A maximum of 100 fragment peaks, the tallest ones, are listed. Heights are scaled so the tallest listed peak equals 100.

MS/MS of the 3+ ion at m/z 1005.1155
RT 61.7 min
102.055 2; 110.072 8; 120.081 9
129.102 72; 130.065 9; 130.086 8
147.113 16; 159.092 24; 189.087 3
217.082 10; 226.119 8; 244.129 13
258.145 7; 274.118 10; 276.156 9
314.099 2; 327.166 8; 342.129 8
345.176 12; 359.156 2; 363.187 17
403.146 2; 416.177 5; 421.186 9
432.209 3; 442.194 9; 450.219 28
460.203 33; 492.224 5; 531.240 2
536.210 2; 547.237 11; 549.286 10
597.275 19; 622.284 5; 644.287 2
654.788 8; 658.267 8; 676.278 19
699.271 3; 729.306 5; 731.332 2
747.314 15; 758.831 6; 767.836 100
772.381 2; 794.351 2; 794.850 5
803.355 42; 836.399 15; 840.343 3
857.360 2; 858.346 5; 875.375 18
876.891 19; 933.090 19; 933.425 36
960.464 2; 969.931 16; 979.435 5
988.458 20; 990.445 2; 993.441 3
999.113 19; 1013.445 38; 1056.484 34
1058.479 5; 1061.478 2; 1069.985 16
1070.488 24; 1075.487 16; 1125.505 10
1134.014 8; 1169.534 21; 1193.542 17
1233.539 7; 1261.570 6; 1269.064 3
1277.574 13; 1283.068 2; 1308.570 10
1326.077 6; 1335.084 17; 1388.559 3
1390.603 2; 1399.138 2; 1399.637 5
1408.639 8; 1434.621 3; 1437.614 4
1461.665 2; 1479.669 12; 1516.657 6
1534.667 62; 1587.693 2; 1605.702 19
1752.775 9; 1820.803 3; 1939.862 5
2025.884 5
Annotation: 147.11 [y1 +K] | 276.16 [y2 +E] | 363.19 [y3 +S] | 450.22 [y4 +S] | 549.29 [y5 +V] | 836.40 [y8 +GTE] | 1056.48 [y10 +GY] | 1193.54 [y11 +H] | 597.28 [y11^2] | 1308.57 [y12 +D] | 654.79 [y12^2] | 1437.61 [y13 +E] | 1534.67 [y14 +P] | 767.84 [y14^2] | 1605.70 [y15 +A] | 803.36 [y15^2] | 1752.78 [y16 +F] | 876.89 [y16^2] | 969.93 [y17^2 +W] | 2025.88 [y18 +S] | 1013.45 [y18^2] | 1069.99 [y19^2 +I] | 1134.01 [y20^2 +Q] | 1169.53 [y21^2 +A] | 1277.57 [y23^2 +SE] | 1335.08 [y24^2 +D] | 1399.14 [y25^2 +K] | 933.09 [y25^3] | 217.08 [b2 +TD] | 345.18 [b3 +K] | 460.20 [b4 +D] | 547.24 [b5 +S] | 274.12 [b5^2] | 676.28 [b6 +E] | 747.31 [b7 +A] | 875.38 [b8 +Q] | 988.46 [b9 +I] | 1075.49 [b10 +S] | 1261.57 [b11 +W] | 1408.64 [b12 +F] | 1479.67 [b13 +A] | 1820.80 [b16 +PED] | 979.44 [b17^2 +H] | 1326.08 [b24^2] | 129.10 [y1-H2O] | 130.09 [y1-NH3] | 258.15 [y2-H2O] | 432.21 [y4-H2O] | 1516.66 [y14-H2O] | 758.83 [y14-H2O^2] | 1587.69 [y15-H2O] | 794.35 [y15-H2O^2] | 1061.48 [y19-NH3^2] | 1125.51 [y20-NH3^2] | 1269.06 [y23-NH3^2] | 327.17 [b3-H2O] | 442.19 [b4-H2O] | 658.27 [b6-H2O] | 729.31 [b7-H2O] | 857.36 [b8-H2O] | 858.35 [b8-NH3] | 622.28 [b11-H2O^2] | 1461.67 [b13-H2O] | 731.33 [b13-H2O^2] | 189.09 [a2] | 960.46 [a9] | 999.11 [precursor-H2O^3] | 244.13 [internal-DK] | 342.13 [internal-PED] | 359.16 [internal-DKD] | 403.15 [internal-DSEA] | 416.18 [internal-SEAQ] | 421.19 [internal-SWF] | 492.22 [internal-SWFA] | 536.21 [internal-PEDHG] | 699.27 [internal-PEDHGY] | 102.06 [imm(E)] | 110.07 [imm(H)] | 120.08 [imm(F)] | 159.09 [imm(W)] | 933.43 [y25^3 isotope] | 1070.49 [y19^2 isotope] | 1399.64 [y25^2 isotope]
Proposed sequence: TDKDSEAQISWFAPEDHGYGTEVSSEK
How sure: very high
Molecular formula: C130H189N33O50; Precursor mass error: -0.5 ppm; Share of listed intensity explained: 95%; From protein: ATP-dependent DNA/RNA helicase DHX36 (Dhx36, Q8VHK9); Location: 99-125; Taxon: Mus musculus; Stretches of unproven order: T1-D2, G18-Y19, G20-E22

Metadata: This sample is of Mus musculus origin. Conditions of this sample: strain: mHippoE-2; material: hippocampal cell line lysate; extract: RNA pulldown, streptavidin-agarose, biotin elution. enzyme=trypsin. The instrument in this experiment was Q Exactive HF.